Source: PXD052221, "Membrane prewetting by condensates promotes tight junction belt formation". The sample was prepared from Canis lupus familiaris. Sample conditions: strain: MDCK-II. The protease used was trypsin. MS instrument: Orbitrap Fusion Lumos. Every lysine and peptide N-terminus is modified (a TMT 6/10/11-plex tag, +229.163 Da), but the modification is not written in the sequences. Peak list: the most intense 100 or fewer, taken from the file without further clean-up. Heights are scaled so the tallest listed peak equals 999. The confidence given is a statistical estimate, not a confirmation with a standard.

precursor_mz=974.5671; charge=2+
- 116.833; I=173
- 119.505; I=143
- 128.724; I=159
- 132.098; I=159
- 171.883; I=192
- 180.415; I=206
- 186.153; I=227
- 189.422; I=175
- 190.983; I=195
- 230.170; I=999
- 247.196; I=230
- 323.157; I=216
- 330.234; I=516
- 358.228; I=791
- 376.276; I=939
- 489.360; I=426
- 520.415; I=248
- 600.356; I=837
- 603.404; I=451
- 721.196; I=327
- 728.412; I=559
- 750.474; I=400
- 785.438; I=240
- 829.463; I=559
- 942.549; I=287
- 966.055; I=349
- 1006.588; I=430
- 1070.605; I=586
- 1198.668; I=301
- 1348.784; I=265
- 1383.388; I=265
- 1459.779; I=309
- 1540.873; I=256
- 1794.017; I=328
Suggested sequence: QLEQTLQQFNIK, 99%
PTMs: only the fixed ones | Error: +0.1 ppm | Explained intensity: 71% | Bond coverage: 10 of 11 | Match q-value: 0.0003 | Order not fixed by the main ion series: L2-E3
Marked peaks:
y1: 376.276
y2: 489.360
y3: 603.404
y4: 750.474
y6: 1006.588
y9: 1348.784
b1: 358.228
b3: 600.356
b4: 728.412
b5: 829.463
b6: 942.549
b7: 1070.605
b8: 1198.668
b10: 1459.779
a1: 330.234
prec-17(2+): 966.055
cleaved tag: 230.170